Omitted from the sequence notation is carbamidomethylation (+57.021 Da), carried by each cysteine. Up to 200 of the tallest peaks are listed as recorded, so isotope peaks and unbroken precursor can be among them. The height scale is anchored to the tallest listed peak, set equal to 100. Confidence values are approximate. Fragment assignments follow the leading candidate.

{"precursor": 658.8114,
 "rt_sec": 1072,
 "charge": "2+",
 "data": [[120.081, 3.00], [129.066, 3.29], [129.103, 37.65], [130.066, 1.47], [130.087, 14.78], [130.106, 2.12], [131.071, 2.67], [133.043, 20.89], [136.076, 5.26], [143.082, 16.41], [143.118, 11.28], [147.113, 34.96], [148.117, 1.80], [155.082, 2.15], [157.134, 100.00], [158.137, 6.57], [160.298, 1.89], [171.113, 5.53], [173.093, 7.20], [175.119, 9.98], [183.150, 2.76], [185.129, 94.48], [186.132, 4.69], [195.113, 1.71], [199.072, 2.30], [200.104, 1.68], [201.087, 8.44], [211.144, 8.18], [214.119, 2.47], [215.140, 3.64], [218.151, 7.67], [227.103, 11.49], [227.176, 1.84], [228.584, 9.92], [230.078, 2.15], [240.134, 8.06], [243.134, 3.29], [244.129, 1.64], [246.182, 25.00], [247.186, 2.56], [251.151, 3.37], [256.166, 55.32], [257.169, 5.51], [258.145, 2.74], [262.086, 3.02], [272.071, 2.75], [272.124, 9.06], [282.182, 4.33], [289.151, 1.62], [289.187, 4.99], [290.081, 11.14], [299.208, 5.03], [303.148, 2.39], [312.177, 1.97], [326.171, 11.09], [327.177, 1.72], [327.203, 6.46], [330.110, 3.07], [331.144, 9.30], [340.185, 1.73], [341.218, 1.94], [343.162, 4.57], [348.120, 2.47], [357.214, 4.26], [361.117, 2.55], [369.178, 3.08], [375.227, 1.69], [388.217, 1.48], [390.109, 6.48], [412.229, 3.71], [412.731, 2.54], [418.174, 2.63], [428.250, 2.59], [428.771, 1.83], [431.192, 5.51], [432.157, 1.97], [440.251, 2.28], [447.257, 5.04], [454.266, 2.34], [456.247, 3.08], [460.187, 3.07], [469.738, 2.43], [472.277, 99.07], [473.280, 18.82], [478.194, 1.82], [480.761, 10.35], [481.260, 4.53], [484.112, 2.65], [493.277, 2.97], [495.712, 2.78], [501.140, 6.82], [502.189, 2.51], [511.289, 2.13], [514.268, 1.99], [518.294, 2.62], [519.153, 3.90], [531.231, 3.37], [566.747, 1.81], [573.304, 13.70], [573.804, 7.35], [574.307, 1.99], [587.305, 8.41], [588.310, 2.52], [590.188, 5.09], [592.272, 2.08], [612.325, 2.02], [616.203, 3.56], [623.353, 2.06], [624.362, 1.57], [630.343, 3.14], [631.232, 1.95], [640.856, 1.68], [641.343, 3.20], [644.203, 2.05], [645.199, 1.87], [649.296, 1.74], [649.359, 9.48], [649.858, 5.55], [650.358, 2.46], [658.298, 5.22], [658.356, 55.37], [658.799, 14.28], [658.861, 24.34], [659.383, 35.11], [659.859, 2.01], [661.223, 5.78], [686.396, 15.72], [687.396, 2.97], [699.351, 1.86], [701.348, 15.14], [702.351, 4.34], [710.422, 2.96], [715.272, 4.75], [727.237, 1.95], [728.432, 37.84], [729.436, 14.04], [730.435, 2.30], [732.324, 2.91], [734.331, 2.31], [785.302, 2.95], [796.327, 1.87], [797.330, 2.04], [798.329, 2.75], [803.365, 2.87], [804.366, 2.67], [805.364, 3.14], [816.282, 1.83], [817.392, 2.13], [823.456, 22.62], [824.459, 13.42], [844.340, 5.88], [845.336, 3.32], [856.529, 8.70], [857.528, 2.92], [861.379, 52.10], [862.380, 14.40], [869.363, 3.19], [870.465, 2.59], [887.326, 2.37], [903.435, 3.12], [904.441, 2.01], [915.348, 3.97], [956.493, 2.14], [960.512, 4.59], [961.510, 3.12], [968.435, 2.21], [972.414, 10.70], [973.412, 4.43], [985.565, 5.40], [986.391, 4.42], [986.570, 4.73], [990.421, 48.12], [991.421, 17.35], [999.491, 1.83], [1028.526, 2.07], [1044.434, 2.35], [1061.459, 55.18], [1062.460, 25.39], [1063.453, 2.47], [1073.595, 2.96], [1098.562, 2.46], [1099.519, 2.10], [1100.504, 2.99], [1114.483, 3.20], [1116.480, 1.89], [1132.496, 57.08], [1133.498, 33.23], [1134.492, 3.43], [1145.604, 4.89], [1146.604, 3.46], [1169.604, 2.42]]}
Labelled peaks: a2 157.134; y4 472.277; b2 185.129; y10 1132.496; b3 256.166; y9 1061.459; y7 861.379; y8 990.421; y1-H2O 129.103; y1 147.113; y10 13C 1133.498; y9 13C 1062.460; y2 246.182; C(cam) immonium 133.043; y4 13C 473.280; y8 13C 991.421; int(AA) 143.082; y6 701.348; y1-NH3 130.087; y7 13C 862.380; int(PE) 227.103; int(EC) 290.081; int(PEV) 326.171; y8-H2O 972.414; int(AAE) 272.124; int(AE) 201.087; y5 587.305; int(AE-CO) 173.093; a2 13C 158.137; int(CND) 390.109; b4 327.203; y7++ 431.192; b3 13C 257.169; a4 299.208; b2 13C 186.132; y8-H2O 13C 973.412; y6 13C 702.351; y3-H2O 357.214; int(ECND) 519.153; y10 13C2 1134.492; y9++ 531.231; y10-H2O 1114.483; b5 456.247; int(EC-CO) 262.086; y8++ 495.712; int(EC-H2O) 272.071; a5 428.250; y2 13C 247.186; int(AEC) 361.117; y5 13C 588.310; y9-NH3 1044.434; y4-H2O 454.266; int(ND) 230.078; y1-H2O 13C 130.106; int(AAEC) 432.157; y10++ 566.747; y1 13C 148.117; int(PEV) 13C 327.177; y3 375.227
Match: ALAAECNDPEVK (confidence 0.99)
PTMs: only the fixed ones | Elemental formula: C54H89N15O21S | Precursor error: +0.3 ppm | Share of listed intensity explained: 60% | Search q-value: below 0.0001 | Source protein: Armadillo repeat-containing X-linked protein 4 (ARMCX4, Q5H9R4) | Position in protein: 2269-2280 | Measured neutral mass: 1315.608 Da | Order taken from the database: A1-L2
Likely interfering peptide: GLCEKPLASAAAK/2 at m/z 658.35, with b2 171.113; y2 218.151; y3 289.187; b3 331.144; y5 447.257; b4 460.187; y6 518.294; y8 728.432; y9 856.529; b9 956.493; y10 985.565; b11 1098.562; y11 1145.604; b12 1169.604

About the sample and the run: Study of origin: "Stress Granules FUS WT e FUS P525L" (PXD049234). Sample species: Homo sapiens. Recorded for this sample: material: stress granule immunoprecipitate; genotype: FUS P525L; treatment: anti-GFP pull-down (GFP-G3BP1); stress: sodium arsenite 0.5 mM. Cleavage enzyme: trypsin. Fragment spectra were generated by HCD and measured on Orbitrap Exploris 480.